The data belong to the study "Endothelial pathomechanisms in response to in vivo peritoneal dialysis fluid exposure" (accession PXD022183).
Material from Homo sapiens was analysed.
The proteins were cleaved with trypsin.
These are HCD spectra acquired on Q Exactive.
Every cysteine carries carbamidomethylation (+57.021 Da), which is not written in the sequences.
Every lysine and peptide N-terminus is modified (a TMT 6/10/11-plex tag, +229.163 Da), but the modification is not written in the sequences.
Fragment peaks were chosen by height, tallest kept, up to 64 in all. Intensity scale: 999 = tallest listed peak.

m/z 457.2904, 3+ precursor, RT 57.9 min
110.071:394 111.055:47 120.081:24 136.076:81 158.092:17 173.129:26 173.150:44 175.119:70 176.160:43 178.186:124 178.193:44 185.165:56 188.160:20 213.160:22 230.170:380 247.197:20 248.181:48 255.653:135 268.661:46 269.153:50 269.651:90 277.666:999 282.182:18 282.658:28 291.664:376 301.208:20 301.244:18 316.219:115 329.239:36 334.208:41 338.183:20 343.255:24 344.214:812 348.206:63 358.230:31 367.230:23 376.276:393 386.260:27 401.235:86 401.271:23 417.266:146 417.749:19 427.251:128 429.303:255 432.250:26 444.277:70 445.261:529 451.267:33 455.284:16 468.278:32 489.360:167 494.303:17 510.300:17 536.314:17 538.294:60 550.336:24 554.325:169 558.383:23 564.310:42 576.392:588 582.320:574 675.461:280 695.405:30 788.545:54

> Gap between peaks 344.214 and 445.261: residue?
The peaks are 101.047 apart, matching threonine (T) with residue mass 101.048.

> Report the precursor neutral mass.
Computed: 1368.849 Da. Method: (m/z − 1.00728) × 3.

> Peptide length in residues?
8 residues in total.

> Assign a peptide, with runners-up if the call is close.
NTHLVSLK
Confidence: 0.99

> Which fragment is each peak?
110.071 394 imm H
111.055 47 unknown
120.081 24 unknown
136.076 81 unknown
158.092 17 unknown
173.129 26 unknown
173.150 44 unknown
175.119 70 unknown
176.160 43 unknown
178.186 124 unknown
178.193 44 unknown
185.165 56 LV-CO internal
188.160 20 unknown
213.160 22 LV internal
230.170 380 intact tag
247.197 20 unknown
248.181 48 unknown
255.653 135 unknown
268.661 46 unknown
269.153 50 unknown
269.651 90 unknown
277.666 999 unknown
282.182 18 unknown
282.658 28 b3-H2O++
291.664 376 b3++
301.208 20 unknown
301.244 18 unknown
316.219 115 a1
329.239 36 unknown
334.208 41 unknown
338.183 20 unknown
343.255 24 unknown
344.214 812 b1
348.206 63 b4++
358.230 31 unknown
367.230 23 unknown
376.276 393 y1
386.260 27 y5-NH3++
401.235 86 unknown
401.271 23 unknown
417.266 146 a2
417.749 19 unknown
427.251 128 b2-H2O
429.303 255 unknown
432.250 26 b6-H2O++
444.277 70 unknown
445.261 529 b2
451.267 33 THLV internal
455.284 16 unknown
468.278 32 unknown
489.360 167 y2
494.303 17 unknown
510.300 17 unknown
536.314 17 unknown
538.294 60 unknown
550.336 24 unknown
554.325 169 a3
558.383 23 y3-H2O
564.310 42 b3-H2O
576.392 588 y3
582.320 574 b3
675.461 280 y4
695.405 30 b4
788.545 54 y5

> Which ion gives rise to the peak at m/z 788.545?
The peak at m/z 788.545 comes from y5, that is, the last 5 residues (LVSLK), charge 1+.

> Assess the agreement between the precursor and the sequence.
The m/z should be 457.2904 in theory, so the error is -0.1 ppm.